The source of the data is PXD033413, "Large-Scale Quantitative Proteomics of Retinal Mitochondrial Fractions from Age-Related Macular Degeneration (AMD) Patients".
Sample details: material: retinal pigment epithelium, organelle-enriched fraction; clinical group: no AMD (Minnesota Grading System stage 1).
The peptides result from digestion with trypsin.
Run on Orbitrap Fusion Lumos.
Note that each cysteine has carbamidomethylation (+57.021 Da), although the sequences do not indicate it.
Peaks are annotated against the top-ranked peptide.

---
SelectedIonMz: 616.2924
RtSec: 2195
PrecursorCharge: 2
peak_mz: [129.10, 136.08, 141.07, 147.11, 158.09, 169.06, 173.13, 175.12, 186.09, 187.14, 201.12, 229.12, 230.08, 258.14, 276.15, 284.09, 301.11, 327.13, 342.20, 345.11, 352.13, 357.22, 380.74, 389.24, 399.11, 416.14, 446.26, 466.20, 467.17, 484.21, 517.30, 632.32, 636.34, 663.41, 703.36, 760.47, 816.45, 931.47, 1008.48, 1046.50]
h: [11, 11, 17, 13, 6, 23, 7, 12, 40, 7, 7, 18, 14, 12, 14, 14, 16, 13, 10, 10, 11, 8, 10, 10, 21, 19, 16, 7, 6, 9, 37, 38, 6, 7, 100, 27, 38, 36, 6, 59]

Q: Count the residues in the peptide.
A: Its length is 12 residues.

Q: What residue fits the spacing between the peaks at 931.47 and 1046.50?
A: The two peaks differ by 115.03; this matches aspartate (D), residue mass 115.03.

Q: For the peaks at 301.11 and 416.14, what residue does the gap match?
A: The gap equals 115.03 and corresponds to aspartate (D), which has a residue mass of 115.03.

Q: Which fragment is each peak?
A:
147.11  y1
276.15  y2
389.24  y3
446.26  y4
517.30  y5
632.32  y6
703.36  y7
816.45  y8
931.47  y9
1046.50  y10
186.09  b2
301.11  b3
416.14  b4
129.10  y1-H2O
258.14  y2-H2O
169.06  b2-NH3
284.09  b3-NH3
399.11  b4-NH3
158.09  a2
201.12  int DL-CO
229.12  int DL
230.08  int ND
345.11  int NDD

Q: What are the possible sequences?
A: ANDDLADAGLEK
Probability correct: 0.99

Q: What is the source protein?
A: Ras-related GTP-binding protein C (RRAGC, Q9HB90), residues 199 to 210 (shared; other genes: 1).

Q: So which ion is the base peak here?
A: The signal at m/z 703.36 corresponds to y7, namely the last 7 residues (ADAGLEK), charge 1+.